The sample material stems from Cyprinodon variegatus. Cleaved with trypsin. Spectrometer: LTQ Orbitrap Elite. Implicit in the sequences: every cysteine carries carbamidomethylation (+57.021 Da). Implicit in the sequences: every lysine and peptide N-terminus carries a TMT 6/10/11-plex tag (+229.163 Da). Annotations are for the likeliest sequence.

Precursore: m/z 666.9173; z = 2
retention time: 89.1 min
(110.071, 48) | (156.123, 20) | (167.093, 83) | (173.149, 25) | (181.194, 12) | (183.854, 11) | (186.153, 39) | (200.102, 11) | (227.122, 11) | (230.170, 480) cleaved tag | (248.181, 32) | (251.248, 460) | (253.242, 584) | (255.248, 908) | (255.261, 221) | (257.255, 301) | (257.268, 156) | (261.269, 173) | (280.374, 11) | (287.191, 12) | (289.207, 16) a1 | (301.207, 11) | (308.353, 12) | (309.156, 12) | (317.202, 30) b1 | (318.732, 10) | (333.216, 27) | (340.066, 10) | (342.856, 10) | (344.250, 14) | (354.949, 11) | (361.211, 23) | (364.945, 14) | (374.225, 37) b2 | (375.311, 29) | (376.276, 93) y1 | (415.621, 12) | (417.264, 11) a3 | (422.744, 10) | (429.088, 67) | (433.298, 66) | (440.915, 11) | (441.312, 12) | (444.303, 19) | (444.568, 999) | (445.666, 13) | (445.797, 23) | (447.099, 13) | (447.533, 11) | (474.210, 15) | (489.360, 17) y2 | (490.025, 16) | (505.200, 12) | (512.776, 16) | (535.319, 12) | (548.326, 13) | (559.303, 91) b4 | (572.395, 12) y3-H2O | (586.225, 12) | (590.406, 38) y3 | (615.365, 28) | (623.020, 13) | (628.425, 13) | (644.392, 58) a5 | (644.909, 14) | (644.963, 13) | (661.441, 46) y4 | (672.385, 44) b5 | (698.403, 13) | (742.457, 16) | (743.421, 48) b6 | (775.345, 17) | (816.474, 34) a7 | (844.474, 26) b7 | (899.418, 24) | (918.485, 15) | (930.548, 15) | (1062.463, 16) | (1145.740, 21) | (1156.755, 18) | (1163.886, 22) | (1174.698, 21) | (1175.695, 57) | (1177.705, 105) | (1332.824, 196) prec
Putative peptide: SGANLATLK
Posterior probability: 0.90
Modified residues: only the fixed ones
Elemental formula: C53[13C]8H107N13[15N]2O17
Monoisotopic mass: 1331.8178 Da
Explained intensity: 20%
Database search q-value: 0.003
Taxon: Cyprinodon variegatus